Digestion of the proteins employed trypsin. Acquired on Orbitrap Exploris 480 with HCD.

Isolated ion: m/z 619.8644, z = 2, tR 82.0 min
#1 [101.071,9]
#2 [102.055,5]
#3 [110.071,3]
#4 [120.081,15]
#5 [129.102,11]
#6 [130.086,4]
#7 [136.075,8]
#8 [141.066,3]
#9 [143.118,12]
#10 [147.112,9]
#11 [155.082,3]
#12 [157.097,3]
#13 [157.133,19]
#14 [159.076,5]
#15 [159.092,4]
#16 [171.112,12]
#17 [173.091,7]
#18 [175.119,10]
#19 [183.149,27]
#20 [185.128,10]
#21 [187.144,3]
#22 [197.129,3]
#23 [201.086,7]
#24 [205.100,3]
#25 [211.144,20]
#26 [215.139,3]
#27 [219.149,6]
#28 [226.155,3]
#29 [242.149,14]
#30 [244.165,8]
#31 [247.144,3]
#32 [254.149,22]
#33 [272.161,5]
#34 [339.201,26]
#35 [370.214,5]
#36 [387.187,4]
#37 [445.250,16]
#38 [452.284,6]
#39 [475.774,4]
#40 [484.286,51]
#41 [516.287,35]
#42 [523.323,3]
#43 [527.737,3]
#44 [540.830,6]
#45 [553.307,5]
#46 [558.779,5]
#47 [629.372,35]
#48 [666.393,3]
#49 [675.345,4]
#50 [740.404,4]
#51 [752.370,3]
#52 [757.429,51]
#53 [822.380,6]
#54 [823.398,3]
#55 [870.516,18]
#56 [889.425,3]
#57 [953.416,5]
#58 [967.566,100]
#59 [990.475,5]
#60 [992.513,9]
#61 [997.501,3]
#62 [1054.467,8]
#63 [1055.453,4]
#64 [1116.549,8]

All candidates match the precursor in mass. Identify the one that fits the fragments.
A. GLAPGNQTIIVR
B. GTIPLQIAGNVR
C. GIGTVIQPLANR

The answer is B, GTIPLQIAGNVR.

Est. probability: 99%
Ion assignments:
101.07  imm. Q
141.07  b2-H2O
157.13  internal IA-CO
159.08  b2
175.12  y1
183.15  internal IP-CO
185.13  internal IA
187.14  internal TI-CO
197.13  internal TI-H2O
211.14  internal IP
215.14  internal TI
242.15  internal LQ
244.17  a3
254.15  b3-H2O
272.16  b3
339.20  internal PLQ
445.25  y4
452.28  internal IPLQ
475.77  y9-NH3²⁺
484.29  y9²⁺
516.29  y5
523.32  internal PLQIA
540.83  y10²⁺
629.37  y6
740.40  y7-NH3
757.43  y7
870.52  y8
967.57  y9